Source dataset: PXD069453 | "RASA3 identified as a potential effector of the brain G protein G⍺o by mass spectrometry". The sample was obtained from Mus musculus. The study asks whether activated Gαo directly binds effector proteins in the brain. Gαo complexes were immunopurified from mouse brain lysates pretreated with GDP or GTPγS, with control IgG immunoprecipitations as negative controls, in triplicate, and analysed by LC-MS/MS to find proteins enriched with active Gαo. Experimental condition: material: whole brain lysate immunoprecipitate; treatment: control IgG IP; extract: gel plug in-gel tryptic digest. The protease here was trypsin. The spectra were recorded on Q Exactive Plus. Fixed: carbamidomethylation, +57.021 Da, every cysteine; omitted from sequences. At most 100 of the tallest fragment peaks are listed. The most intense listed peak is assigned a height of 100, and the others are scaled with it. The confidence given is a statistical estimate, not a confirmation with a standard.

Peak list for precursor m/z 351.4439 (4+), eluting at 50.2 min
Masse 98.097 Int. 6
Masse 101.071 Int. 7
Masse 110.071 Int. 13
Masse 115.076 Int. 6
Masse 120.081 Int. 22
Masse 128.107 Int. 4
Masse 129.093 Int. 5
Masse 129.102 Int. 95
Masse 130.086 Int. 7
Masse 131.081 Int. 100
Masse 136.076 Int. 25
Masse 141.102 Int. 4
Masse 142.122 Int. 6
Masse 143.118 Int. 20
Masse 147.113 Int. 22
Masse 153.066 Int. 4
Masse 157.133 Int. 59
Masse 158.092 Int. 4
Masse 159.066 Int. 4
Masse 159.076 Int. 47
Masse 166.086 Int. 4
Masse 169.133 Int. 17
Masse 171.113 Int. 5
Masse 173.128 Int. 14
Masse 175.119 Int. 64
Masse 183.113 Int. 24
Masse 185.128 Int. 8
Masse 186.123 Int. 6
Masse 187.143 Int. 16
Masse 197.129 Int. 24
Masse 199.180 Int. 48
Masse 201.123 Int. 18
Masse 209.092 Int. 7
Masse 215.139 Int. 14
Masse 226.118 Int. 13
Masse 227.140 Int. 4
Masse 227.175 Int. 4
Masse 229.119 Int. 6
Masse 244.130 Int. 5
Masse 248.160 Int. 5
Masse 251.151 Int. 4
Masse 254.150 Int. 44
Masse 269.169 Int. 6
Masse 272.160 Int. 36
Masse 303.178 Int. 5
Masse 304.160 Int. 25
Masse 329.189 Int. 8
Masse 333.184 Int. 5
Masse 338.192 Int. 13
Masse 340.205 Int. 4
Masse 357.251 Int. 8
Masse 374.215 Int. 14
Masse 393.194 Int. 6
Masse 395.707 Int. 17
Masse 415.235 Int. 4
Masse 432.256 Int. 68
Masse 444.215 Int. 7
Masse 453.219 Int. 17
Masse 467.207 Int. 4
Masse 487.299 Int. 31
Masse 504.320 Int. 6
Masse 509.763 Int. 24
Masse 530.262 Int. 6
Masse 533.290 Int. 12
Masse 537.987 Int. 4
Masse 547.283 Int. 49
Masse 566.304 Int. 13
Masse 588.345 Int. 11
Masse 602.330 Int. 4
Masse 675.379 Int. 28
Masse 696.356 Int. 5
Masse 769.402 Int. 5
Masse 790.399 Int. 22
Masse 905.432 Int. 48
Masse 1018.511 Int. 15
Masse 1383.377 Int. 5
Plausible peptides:
  ISALLDDKDKER (0.99)
Elemental formula: C59H103N17O22
Explained intensity: 63%
Bond coverage: 10 of 11
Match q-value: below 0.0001
Protein match: Protein phosphatase 1 regulatory subunit 12B (Ppp1r12b, Q8BG95)
Location: 476-487
Species: Mus musculus
Order not fixed by the main ion series: I1-S2
Peak labels:
m/z 131.081: internal SA-CO
m/z 157.133: internal AL-CO
m/z 158.092: y1-NH3
m/z 159.076: internal SA
m/z 173.128: a2
m/z 175.119: y1
m/z 183.113: b2-H2O
m/z 185.128: internal AL
m/z 199.180: internal LL-CO
m/z 201.123: b2
m/z 227.175: internal LL
m/z 229.119: internal LD
m/z 244.130: internal DK
m/z 254.150: b3-H2O
m/z 272.160: b3
m/z 304.160: y2
m/z 329.189: y5-H2O^2
m/z 338.192: y5^2
m/z 395.707: y6^2
m/z 432.256: y3
m/z 444.215: y7-H2O^2
m/z 453.219: y7^2
m/z 509.763: y8^2
m/z 530.262: y4-NH3
m/z 547.283: y4
m/z 566.304: y9^2
m/z 675.379: y5
m/z 790.399: y6
m/z 905.432: y7
m/z 1018.511: y8